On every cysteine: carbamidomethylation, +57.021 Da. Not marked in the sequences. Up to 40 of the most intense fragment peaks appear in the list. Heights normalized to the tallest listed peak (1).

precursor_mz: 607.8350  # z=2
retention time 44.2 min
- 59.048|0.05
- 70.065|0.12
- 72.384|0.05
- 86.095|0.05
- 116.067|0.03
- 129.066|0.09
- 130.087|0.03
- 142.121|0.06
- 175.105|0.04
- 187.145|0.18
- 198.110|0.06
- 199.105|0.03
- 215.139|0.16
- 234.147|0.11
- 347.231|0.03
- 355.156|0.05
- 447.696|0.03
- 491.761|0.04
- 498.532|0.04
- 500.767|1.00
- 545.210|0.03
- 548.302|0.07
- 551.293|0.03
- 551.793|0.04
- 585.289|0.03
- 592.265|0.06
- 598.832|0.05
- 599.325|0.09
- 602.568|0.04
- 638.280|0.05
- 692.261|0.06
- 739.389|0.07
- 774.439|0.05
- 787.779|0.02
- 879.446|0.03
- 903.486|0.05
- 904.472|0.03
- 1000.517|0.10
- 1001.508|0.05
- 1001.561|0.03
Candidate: LTPEQVAEISK
Certainty: very high, 99%
Next best: -
Formula: C53H91N13O19 | Calculated monoisotopic mass: 1213.6554 Da | Precursor error: +0.0 ppm | Matched intensity: 68% | From protein: Inhibitor I9 domain-containing protein (L484_000622, W9SLU4) | Neutral mass: 1213.655 Da | Order taken from the database: Q5-A7, S10-K11
Peak annotations: {"P immonium": 70.07, "L/I immonium": 86.10, "y1-NH3": 130.09, "a2": 187.15, "b2": 215.14, "y2": 234.15, "y3": 347.23, "y9-H2O(2+)": 491.76, "y9(2+)": 500.77, "y10(2+)": 551.29, "y10(2+) isotope": 551.79, "precursor-H2O(2+)": 598.83, "precursor-NH3(2+)": 599.33, "b7": 739.39, "y7": 774.44, "y8": 903.49, "y9": 1000.52}

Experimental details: The sample derives from Morus alba. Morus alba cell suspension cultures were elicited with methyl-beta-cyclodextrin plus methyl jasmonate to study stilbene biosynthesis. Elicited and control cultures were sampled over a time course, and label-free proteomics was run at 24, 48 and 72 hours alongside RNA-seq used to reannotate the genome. Recorded for this sample: material: suspension culture cells; extract: total protein, phenol extraction, tryptic digest; treatment: control (unelicited); time: 72 h. Digestion enzyme: trypsin. Instrument: 6550 iFunnel Q-TOF LC/MS; fragmentation: CID.